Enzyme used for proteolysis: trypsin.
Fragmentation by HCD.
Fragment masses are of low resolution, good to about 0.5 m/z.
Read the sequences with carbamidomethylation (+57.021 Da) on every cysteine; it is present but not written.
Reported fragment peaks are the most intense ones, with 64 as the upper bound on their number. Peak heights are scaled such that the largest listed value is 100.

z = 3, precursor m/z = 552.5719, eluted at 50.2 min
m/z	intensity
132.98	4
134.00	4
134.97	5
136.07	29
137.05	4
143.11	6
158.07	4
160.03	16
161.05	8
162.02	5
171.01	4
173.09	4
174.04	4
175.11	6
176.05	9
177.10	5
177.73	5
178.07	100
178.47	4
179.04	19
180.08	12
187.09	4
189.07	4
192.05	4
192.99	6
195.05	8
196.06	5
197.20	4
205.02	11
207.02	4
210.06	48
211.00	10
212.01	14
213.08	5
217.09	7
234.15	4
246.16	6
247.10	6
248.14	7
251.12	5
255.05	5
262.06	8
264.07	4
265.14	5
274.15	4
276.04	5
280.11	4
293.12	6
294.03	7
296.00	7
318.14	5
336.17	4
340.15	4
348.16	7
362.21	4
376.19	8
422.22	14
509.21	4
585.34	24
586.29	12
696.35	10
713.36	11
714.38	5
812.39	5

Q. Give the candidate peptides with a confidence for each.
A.
- TDYETYAVQYSCR [99%]

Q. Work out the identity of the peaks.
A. 136.07 (Y immonium); 175.11 (y1); 212.01 (y3++); 217.09 (b2); 362.21 (b3-H2O); 422.22 (y3); 509.21 (b4); 585.34 (y4); 586.29 (y4 M+1); 696.35 (y5-NH3); 713.36 (y5); 714.38 (y5 M+1); 812.39 (y6)

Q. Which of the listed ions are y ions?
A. y1, y3, y4, y5 and y6.

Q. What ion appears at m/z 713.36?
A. m/z 713.36 is due to y5, that is, the last 5 residues (QYSCR), charge 1+.

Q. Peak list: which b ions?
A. b2 and b4.

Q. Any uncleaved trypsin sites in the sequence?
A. No missed cleavages.